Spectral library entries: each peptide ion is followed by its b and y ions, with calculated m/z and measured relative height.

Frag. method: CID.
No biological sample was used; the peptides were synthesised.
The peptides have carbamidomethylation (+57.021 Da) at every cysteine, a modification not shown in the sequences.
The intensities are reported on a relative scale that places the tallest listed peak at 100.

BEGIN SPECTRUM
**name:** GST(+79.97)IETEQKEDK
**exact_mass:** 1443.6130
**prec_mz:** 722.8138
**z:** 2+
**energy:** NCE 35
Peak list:
262.140 [20%] (y2)
326.075 [15%] (b3)
388.693 [3%] (y6++)
391.182 [9%] (y3)
439.159 [4%] (b4)
503.738 [3%] (y8++)
519.277 [17%] (y4)
560.280 [100%] (y9++)
568.201 [5%] (b5)
592.248 [4%] (b10++)
647.336 [34%] (y5)
649.761 [3%] (b11++)
650.787 [11%] (y10++)
669.249 [6%] (b6)
694.303 [6%] (y11++)
776.378 [12%] (y6)
798.292 [2%] (b7)
877.426 [54%] (y7)
926.350 [2%] (b8)
1006.469 [72%] (y8)
1054.445 [3%] (b9)
1119.553 [39%] (y9)
1183.488 [17%] (b10)
1298.515 [10%] (b11)
END SPECTRUM

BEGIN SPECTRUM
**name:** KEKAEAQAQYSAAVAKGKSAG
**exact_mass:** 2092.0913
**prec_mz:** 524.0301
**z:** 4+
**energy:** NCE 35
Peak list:
183.111 [3%] (y6+++)
234.108 [1%] (y3)
239.813 [4%] (y8+++)
258.145 [2%] (b2)
274.164 [3%] (y6++)
309.682 [5%] (y7++)
329.182 [5%] (b6++)
359.216 [6%] (y8++)
362.203 [4%] (y4)
370.536 [4%] (y12+++)
383.196 [1%] (b10+++)
386.240 [3%] (b3)
393.211 [6%] (b7++)
394.735 [8%] (y9++)
412.207 [4%] (b11+++)
413.223 [5%] (y13+++)
419.225 [21%] (y5)
428.730 [12%] (b8++)
430.253 [13%] (y10++)
435.886 [2%] (b12+++)
436.902 [11%] (y14+++)
457.277 [5%] (b4)
459.565 [6%] (b13+++)
473.769 [34%] (y11++)
479.588 [6%] (y15+++)
492.759 [20%] (b9++)
503.267 [9%] (y16+++)
546.281 [3%] (y17+++)
547.320 [12%] (y6)
555.301 [52%] (y12++)
558.965 [1%] (b16+++)
569.960 [3%] (y18+++)
574.291 [5%] (b10++)
577.972 [2%] (b17+++)
586.320 [7%] (b5)
612.659 [7%] (y19+++)
617.807 [4%] (b11++)
618.357 [22%] (y7)
619.330 [36%] (y13++)
620.671 [8%] (b18+++)
649.681 [21%] (b19+++)
653.325 [9%] (b12++)
654.849 [100%] (y14++)
655.673 [38%] (y20+++)
657.357 [10%] (b6)
673.360 [7%] (b20+++)
688.844 [17%] (b13++)
717.425 [8%] (y8)
718.878 [6%] (y15++)
738.378 [4%] (b14++)
754.397 [4%] (y16++)
773.897 [5%] (b15++)
785.415 [8%] (b7)
788.462 [6%] (y9)
818.918 [1%] (y17++)
854.437 [3%] (y18++)
856.452 [4%] (b8)
859.500 [4%] (y10)
866.455 [1%] (b17++)
946.532 [3%] (y11)
1109.595 [1%] (y12)
END SPECTRUM

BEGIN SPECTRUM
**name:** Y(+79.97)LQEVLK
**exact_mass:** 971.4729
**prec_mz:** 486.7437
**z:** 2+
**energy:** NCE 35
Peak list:
147.113 [14%] (y1)
260.197 [38%] (y2)
357.121 [60%] (b2)
359.265 [15%] (y3)
365.229 [1%] (y6++)
614.222 [13%] (b4)
616.366 [100%] (y5)
713.291 [30%] (b5)
729.451 [3%] (y6)
826.375 [60%] (b6)
END SPECTRUM

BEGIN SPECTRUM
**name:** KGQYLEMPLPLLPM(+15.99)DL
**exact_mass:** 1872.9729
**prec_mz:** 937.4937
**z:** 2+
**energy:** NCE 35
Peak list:
394.164 [2%] (y3)
491.217 [82%] (y4)
579.305 [1%] (b10++)
590.330 [2%] (b5)
604.301 [16%] (y5)
692.389 [3%] (b12++)
719.372 [9%] (b6)
814.438 [41%] (y7)
850.413 [23%] (b7)
871.946 [10%] (b15++)
1024.575 [20%] (y9)
1060.550 [42%] (b9)
1155.615 [10%] (y10)
1157.602 [2%] (b10)
1270.686 [18%] (b11)
1284.658 [3%] (y11)
1383.771 [100%] (b12)
END SPECTRUM

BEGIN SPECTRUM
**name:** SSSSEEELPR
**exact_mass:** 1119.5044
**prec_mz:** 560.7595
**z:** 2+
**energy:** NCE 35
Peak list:
175.119 [12%] (y1)
262.103 [2%] (b3)
272.172 [100%] (y2)
349.135 [3%] (b4)
385.256 [46%] (y3)
386.695 [10%] (y6++)
430.211 [2%] (y7++)
478.178 [15%] (b5)
514.298 [31%] (y4)
517.243 [6%] (y9++)
607.221 [9%] (b6)
643.341 [60%] (y5)
736.263 [21%] (b7)
772.384 [28%] (y6)
849.347 [53%] (b8)
859.416 [31%] (y7)
946.400 [44%] (b9)
END SPECTRUM

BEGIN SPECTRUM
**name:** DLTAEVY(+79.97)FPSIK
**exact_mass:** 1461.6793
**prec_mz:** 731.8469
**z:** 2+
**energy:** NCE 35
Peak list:
229.118 [7%] (b2)
260.197 [3%] (y2)
330.166 [20%] (b3)
347.229 [3%] (y3)
401.203 [19%] (b4)
417.694 [4%] (y6++)
444.282 [36%] (y4)
467.228 [8%] (y7++)
530.246 [37%] (b5)
531.749 [12%] (y8++)
567.268 [7%] (y9++)
591.350 [52%] (y5)
617.791 [39%] (y10++)
629.314 [54%] (b6)
674.333 [30%] (y11++)
834.380 [100%] (y6)
872.344 [38%] (b7)
933.448 [80%] (y7)
1019.412 [18%] (b8)
1062.491 [25%] (y8)
1116.465 [4%] (b9)
1133.528 [36%] (y9)
1203.497 [4%] (b10)
1234.576 [12%] (y10)
1316.581 [22%] (b11)
END SPECTRUM

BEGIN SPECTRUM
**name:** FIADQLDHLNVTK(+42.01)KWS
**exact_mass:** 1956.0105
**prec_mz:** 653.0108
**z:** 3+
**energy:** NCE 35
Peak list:
261.160 [7%] (b2)
346.192 [1%] (y5++)
420.224 [1%] (y3)
447.224 [1%] (b4)
575.282 [1%] (b5)
577.819 [8%] (y9++)
584.293 [4%] (b10++)
590.330 [3%] (y4)
633.828 [10%] (b11++)
635.333 [5%] (y10++)
691.377 [9%] (y5)
755.904 [7%] (y12++)
769.404 [1%] (b13++)
790.446 [3%] (y6)
813.418 [10%] (y13++)
833.452 [3%] (b14++)
848.936 [100%] (y14++)
904.489 [6%] (y7)
905.478 [11%] (y15++)
926.491 [8%] (b15++)
1266.648 [1%] (b11)
END SPECTRUM

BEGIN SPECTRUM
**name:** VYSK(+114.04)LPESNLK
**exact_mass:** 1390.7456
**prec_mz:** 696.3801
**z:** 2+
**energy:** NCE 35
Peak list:
263.139 [2%] (b2)
295.661 [3%] (y5++)
350.171 [2%] (b3)
461.272 [5%] (y4)
521.798 [5%] (y8++)
565.314 [47%] (y9++)
590.314 [4%] (y5)
592.309 [8%] (b4)
623.327 [1%] (b10++)
646.846 [11%] (y10++)
687.367 [100%] (y6)
705.393 [16%] (b5)
800.451 [25%] (y7)
802.446 [1%] (b6)
931.488 [4%] (b7)
1018.520 [2%] (b8)
1042.589 [4%] (y8)
1129.621 [10%] (y9)
1132.563 [1%] (b9)
1245.647 [3%] (b10)
END SPECTRUM

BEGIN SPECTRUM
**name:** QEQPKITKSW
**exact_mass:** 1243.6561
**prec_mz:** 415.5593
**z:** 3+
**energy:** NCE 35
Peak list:
205.097 [7%] (y1)
258.108 [3%] (b2)
261.140 [2%] (y4++)
292.129 [4%] (y2)
317.682 [6%] (y5++)
381.729 [5%] (y6++)
430.255 [100%] (y7++)
494.285 [7%] (y8++)
521.272 [18%] (y4)
558.806 [2%] (y9++)
634.356 [9%] (y5)
END SPECTRUM

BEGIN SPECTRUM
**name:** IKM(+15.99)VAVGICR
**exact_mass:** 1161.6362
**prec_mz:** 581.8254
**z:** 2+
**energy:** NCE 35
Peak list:
175.119 [3%] (y1)
242.186 [27%] (b2)
335.150 [9%] (y2)
358.212 [4%] (b7++)
387.718 [3%] (y7++)
389.222 [13%] (b3)
414.754 [2%] (b8++)
448.234 [10%] (y3)
461.236 [10%] (y8++)
488.290 [17%] (b4)
494.770 [8%] (b9++)
505.255 [63%] (y4)
525.283 [47%] (y9++)
559.327 [42%] (b5)
604.324 [40%] (y5)
658.396 [33%] (b6)
675.361 [56%] (y6)
715.417 [6%] (b7)
774.429 [54%] (y7)
828.501 [8%] (b8)
921.464 [100%] (y8)
988.532 [4%] (b9)
END SPECTRUM

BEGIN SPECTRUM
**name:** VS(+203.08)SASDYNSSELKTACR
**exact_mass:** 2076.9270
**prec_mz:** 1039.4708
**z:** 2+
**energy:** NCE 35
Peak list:
335.150 [3%] (y2)
406.187 [12%] (y3)
507.234 [71%] (y4)
548.256 [2%] (b4)
635.329 [34%] (y5)
664.817 [21%] (y11++)
748.413 [56%] (y6)
750.315 [6%] (b6)
765.846 [23%] (y13++)
786.357 [3%] (b13++)
801.365 [19%] (y14++)
836.881 [57%] (b14++)
844.881 [35%] (y15++)
872.400 [1%] (b15++)
877.456 [22%] (y7)
952.415 [1%] (b16++)
964.488 [29%] (y8)
989.937 [5%] (y16++)
1051.520 [30%] (y9)
1165.563 [28%] (y10)
1328.626 [100%] (y11)
1330.528 [1%] (b11)
1443.653 [16%] (y12)
1530.685 [15%] (y13)
1571.707 [5%] (b13)
1601.722 [4%] (y14)
1688.754 [5%] (y15)
1743.792 [3%] (b15)
1903.823 [3%] (b16)
END SPECTRUM

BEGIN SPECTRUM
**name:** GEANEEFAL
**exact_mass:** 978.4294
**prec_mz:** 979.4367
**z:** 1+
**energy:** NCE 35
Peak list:
479.250 [1%] (y4)
501.194 [7%] (b5)
608.293 [2%] (y5)
630.237 [16%] (b6)
722.336 [3%] (y6)
777.305 [50%] (b7)
793.373 [7%] (y7)
848.342 [100%] (b8)
END SPECTRUM

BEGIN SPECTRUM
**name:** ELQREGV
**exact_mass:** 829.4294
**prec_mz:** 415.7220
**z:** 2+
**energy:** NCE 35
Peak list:
118.086 [1%] (y1)
175.108 [31%] (y2)
230.629 [18%] (y4++)
243.134 [12%] (b2)
294.659 [13%] (y5++)
304.150 [15%] (y3)
328.672 [2%] (b5++)
351.201 [10%] (y6++)
357.182 [6%] (b6++)
371.193 [8%] (b3)
460.251 [100%] (y4)
527.294 [4%] (b4)
588.310 [26%] (y5)
656.336 [4%] (b5)
701.394 [5%] (y6)
713.358 [4%] (b6)
END SPECTRUM

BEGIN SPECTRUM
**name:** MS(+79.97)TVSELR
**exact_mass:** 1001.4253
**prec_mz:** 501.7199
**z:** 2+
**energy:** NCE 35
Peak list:
175.119 [13%] (y1)
252.642 [1%] (y4++)
288.203 [100%] (y2)
299.046 [23%] (b2)
302.177 [17%] (y5++)
352.701 [3%] (y6++)
400.094 [4%] (b3)
417.246 [20%] (y3)
436.200 [5%] (y7++)
504.278 [6%] (y4)
586.194 [7%] (b5)
603.346 [36%] (y5)
704.394 [45%] (y6)
715.237 [7%] (b6)
828.321 [1%] (b7)
871.392 [25%] (y7)
END SPECTRUM